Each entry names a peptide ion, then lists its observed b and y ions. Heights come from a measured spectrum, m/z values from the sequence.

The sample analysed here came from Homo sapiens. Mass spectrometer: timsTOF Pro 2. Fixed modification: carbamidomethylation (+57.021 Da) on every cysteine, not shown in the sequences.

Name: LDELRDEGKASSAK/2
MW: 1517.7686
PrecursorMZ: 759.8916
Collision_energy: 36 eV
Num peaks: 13
392.214 999 y4
463.251 765 y5
627.346 441 b5
648.367 779 y7
742.373 843 b6
777.410 584 y8
871.416 272 b7
892.437 493 y9
928.437 285 b8
1056.532 298 b9
1127.569 791 b10
1214.601 363 b11
1372.670 363 b13

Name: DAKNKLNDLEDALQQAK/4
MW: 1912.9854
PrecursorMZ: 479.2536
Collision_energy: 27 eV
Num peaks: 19
429.209 462 b4
450.233 549 b8^2
451.733 296 y8^2
474.267 777 y4
506.775 771 b9^2
557.304 234 b5
571.296 814 b10^2
587.351 512 y5
628.810 999 b11^2
658.388 130 y6
664.328 574 b12^2
670.388 579 b6
679.352 148 y12^2
773.415 68 y7
784.431 419 b7
884.447 290 b16^2
899.458 284 b8
1012.542 296 b9
1327.649 308 b12

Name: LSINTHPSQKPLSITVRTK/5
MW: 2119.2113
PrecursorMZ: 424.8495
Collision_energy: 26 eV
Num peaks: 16
248.160 257 y2
333.682 368 b6^2
404.262 430 y3
503.330 305 y4
507.819 486 y9^2
529.298 312 b5
604.378 950 y5
717.462 680 y6
727.938 867 y13^2
796.468 444 y14^2
804.494 999 y7
917.578 333 y8
1014.631 798 y9
1106.595 222 b10
1142.726 340 y10
1203.648 270 b11

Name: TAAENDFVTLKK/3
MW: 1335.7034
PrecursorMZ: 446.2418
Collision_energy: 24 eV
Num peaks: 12
244.129 369 b3
388.292 382 y3
489.340 547 y4
547.298 318 y9^2
582.817 999 y10^2
588.408 280 y5
602.242 554 b6
618.335 496 y11^2
735.476 305 y6
850.503 165 y7
964.546 369 y8
1093.589 178 y9

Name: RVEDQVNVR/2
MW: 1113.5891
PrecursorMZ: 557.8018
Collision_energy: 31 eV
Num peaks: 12
385.219 164 b3
388.230 198 y3
487.299 188 y4
500.246 643 b4
615.357 999 y5
628.305 212 b5
727.373 434 b6
730.384 438 y6
841.416 92 b7
859.427 195 y7
940.485 120 b8
958.495 168 y8

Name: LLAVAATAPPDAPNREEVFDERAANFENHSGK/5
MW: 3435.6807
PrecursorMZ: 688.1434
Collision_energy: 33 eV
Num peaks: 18
227.175 642 b2
291.166 824 y3
298.213 238 b3
397.281 714 b4
409.693 745 y7^2
428.225 650 y4
539.355 999 b6
542.268 523 y5
640.403 301 b7
671.311 460 y6
680.324 476 y12^2
711.440 698 b8
811.371 484 y14^2
860.906 547 y15^2
925.427 95 y16^2
989.948 412 y17^2
1003.459 230 y9
1074.496 380 y10

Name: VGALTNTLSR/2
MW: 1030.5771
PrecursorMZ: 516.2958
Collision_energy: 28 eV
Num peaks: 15
228.134 93 b3
262.151 76 y2
341.218 119 b4
375.235 66 y3
442.266 30 b5
476.283 140 y4
556.309 176 b6
590.326 239 y5
657.357 65 b7
691.373 999 y6
770.441 63 b8
804.457 211 y7
857.473 11 b9
875.495 122 y8
932.516 346 y9

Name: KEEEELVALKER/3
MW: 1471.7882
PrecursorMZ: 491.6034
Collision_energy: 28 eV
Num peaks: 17
308.692 637 y5^2
358.227 659 y6^2
387.187 333 b3
414.769 883 y7^2
432.257 413 y3
479.290 543 y8^2
543.811 572 y9^2
545.341 999 y4
608.333 767 y10^2
616.378 608 y5
645.273 861 b5
672.854 138 y11^2
715.446 492 y6
758.357 558 b6
828.530 145 y7
857.425 492 b7
928.462 709 b8

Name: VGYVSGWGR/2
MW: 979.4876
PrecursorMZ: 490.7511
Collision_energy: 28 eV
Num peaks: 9
320.160 249 b3
418.220 61 y3
419.229 304 b4
475.241 999 y4
562.273 684 y5
563.282 243 b6
661.342 340 y6
824.405 396 y7
881.426 599 y8

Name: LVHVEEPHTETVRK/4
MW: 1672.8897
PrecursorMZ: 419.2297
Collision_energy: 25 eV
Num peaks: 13
350.219 312 b3
435.743 363 y7^2
449.287 703 b4
484.270 374 y8^2
503.330 999 y4
578.330 419 b5
586.291 140 b10^2
613.312 508 y10^2
632.373 151 y5
662.846 469 y11^2
733.420 329 y6
870.479 312 y7
967.532 145 y8

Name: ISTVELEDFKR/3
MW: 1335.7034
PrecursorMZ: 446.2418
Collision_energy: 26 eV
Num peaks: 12
302.171 936 b3
303.214 572 y2
404.222 545 y6^2
450.282 536 y3
518.277 409 y8^2
565.309 400 y4
568.801 908 y9^2
612.317 999 y10^2
694.352 818 y5
807.436 91 y6
936.479 91 y7
1035.547 200 y8